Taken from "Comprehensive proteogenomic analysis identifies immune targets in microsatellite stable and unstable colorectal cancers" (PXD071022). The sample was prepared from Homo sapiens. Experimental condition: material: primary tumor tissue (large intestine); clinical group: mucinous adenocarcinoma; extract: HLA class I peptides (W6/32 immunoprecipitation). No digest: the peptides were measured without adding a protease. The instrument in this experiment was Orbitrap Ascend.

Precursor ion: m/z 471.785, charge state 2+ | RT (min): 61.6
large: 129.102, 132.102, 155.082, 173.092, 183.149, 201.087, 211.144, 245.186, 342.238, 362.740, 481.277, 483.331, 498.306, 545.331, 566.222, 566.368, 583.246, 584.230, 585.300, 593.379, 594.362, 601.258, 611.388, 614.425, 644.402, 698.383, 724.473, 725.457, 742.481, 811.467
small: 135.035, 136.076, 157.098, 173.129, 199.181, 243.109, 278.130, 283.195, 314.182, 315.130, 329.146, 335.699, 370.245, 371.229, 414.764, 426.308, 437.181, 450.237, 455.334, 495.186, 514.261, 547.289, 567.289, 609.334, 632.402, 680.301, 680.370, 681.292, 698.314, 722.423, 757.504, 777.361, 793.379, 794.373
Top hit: AEQGKALLI
Match confidence: 99%
Other contenders: -
Calculated monoisotopic mass: 941.5546 Da
Matched intensity: 43%
From protein: E3 ubiquitin-protein ligase UBR3 (UBR3, Q6ZT12)
Position in protein: 1729-1737
Protein's organism: Homo sapiens
Precursor neutral mass: 941.555 Da
Stretches of unproven order: A1-E2, G4-K5
Ions assigned: 132.102 y1; 245.186 y2; 614.425 y6; 742.481 y7; 201.087 b2; 329.146 b3; 514.261 b5; 585.300 b6; 698.383 b7; 811.467 b8; 725.457 y7-NH3; 567.289 b6-H2O; 680.370 b7-H2O; 173.092 a2; 314.182 internal-QGK; 315.130 internal-EQG; 370.245 internal-GKAL; 426.308 internal-KALL